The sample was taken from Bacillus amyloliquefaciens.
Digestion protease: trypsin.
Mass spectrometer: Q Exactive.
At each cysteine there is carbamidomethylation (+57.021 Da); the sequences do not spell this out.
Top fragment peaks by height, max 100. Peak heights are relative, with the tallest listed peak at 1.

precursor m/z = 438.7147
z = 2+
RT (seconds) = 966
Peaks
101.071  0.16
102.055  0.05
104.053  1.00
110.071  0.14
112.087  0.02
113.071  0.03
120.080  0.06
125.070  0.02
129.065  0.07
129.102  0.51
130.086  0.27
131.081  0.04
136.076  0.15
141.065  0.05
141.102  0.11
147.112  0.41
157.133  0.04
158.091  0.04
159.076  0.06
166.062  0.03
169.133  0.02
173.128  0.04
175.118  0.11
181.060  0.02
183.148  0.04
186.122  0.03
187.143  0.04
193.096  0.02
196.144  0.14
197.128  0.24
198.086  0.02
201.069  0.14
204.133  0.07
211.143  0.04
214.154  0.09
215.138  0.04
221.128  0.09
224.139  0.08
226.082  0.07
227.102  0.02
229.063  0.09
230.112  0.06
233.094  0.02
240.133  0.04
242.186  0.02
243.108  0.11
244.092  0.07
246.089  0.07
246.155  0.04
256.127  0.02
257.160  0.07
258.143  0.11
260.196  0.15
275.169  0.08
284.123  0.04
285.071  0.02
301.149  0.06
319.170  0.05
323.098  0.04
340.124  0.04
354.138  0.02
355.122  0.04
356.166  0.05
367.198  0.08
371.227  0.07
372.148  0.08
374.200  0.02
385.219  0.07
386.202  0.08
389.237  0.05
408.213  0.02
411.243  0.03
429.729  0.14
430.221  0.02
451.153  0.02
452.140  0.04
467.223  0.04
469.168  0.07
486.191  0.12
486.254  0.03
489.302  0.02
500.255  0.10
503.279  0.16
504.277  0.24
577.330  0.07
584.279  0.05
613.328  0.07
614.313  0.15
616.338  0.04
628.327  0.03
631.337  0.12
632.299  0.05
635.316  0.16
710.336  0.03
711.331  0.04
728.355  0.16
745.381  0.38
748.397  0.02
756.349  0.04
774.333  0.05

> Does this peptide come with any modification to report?
No reportable modification.

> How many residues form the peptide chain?
Residue count: 7.

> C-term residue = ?
It is lysine (K).

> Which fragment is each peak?
mz,ion
147.112,y(1)
260.196,y(2)
389.237,y(3)
503.279,y(4)
631.337,y(5)
745.381,y(6)
246.089,b(2)
129.102,y(1)-H2O
130.086,y(1)-NH3
242.186,y(2)-H2O
371.227,y(3)-H2O
486.254,y(4)-NH3
613.328,y(5)-H2O
614.313,y(5)-NH3
728.355,y(6)-NH3
229.063,b(2)-NH3
354.138,internal QNE-H2O
372.148,internal QNE
486.191,internal NQNE
101.071,immonium Q
102.055,immonium E
104.053,immonium M

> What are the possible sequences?
MNQNEIK [0.99]